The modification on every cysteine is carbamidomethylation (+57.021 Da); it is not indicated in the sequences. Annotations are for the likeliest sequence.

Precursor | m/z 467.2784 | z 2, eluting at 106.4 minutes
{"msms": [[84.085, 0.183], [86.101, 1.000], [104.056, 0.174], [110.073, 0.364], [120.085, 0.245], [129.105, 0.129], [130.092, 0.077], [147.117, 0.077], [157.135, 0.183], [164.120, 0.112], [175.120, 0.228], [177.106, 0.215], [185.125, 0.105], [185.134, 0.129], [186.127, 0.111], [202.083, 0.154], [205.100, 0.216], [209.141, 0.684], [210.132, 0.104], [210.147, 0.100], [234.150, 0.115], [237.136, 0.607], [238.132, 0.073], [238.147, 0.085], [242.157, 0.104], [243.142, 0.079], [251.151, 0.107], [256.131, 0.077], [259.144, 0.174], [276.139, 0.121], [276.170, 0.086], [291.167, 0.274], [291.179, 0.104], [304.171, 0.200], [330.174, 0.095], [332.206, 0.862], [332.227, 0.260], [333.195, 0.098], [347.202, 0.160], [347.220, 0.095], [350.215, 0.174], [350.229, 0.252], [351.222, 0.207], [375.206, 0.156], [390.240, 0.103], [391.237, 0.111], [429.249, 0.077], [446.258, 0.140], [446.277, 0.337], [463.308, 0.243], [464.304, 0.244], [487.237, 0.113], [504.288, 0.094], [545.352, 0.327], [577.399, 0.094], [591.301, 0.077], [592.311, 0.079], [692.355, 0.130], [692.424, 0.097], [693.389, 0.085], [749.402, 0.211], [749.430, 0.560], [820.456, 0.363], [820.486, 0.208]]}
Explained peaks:
mz,ion
175.120,y1 +R
276.170,y2 +T
347.202,y3 +A
446.277,y4 +V
749.430,y7 +GFV
820.456,y8 +A
185.125,b2 +IA
259.144,y2-NH3
330.174,y3-NH3
429.249,y4-NH3
157.135,a2
Proposed peptide: IAGFVVATR
Match confidence: 0.99
Modifications: none
Elemental formula: C43H72N12O11
Precursor error: -2.3 ppm
Bonds covered: 6 of 8
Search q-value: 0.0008
Protein's organism: Helicobacter pylori
Measured neutral mass: 932.542 Da
Residues the ladder does not order: G3-V5

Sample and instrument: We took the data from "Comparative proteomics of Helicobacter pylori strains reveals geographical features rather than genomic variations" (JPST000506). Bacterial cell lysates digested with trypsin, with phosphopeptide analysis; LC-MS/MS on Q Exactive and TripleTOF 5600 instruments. Conditions of this sample: organism: Helicobacter pylori. Proteins were subjected to digestion with trypsin.